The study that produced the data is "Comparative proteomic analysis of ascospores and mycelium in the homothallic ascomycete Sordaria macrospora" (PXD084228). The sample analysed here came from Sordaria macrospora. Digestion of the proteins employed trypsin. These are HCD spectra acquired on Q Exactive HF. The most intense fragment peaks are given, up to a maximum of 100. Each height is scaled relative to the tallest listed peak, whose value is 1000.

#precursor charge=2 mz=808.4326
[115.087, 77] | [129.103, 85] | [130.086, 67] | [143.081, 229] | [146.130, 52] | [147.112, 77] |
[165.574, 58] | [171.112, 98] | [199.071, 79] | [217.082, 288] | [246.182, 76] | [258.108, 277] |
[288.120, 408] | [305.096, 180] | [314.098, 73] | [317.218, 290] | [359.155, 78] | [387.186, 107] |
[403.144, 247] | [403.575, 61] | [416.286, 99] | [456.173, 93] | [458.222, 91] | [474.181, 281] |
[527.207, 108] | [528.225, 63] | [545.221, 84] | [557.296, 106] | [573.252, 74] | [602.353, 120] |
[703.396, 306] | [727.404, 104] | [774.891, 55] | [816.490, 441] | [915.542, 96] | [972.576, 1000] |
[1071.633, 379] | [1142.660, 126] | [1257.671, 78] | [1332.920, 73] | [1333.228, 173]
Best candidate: AADTDAVGVITGEVAVK (99%)
Calculated mass: 1614.8465 Da
Precursor mass error: +2.6 ppm
Share of listed intensity explained: 82%
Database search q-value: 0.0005
From protein: EDE1 protein (SMACR_08160, A0A8S8ZCT8)
Taxon: Sordaria macrospora
Explained peaks: 972.58: y10, 816.49: y8, 288.12: internal ADT, 1071.63: y11, 703.40: y7, 317.22: y3, 217.08: internal DT, 474.18: b5, 258.11: b3, 403.14: internal ADTD, 143.08: b2, 1142.66: y12, 602.35: y6, 527.21: b6-H2O, 387.19: internal TDAV, 416.29: y4, 171.11: internal AV, 915.54: y9, 456.17: b5-H2O, 129.10: y1-H2O, 545.22: b6, 199.07: internal DT-H2O, 359.16: b4, 115.09: a2, 147.11: y1, 246.18: y2, 130.09: y1-NH3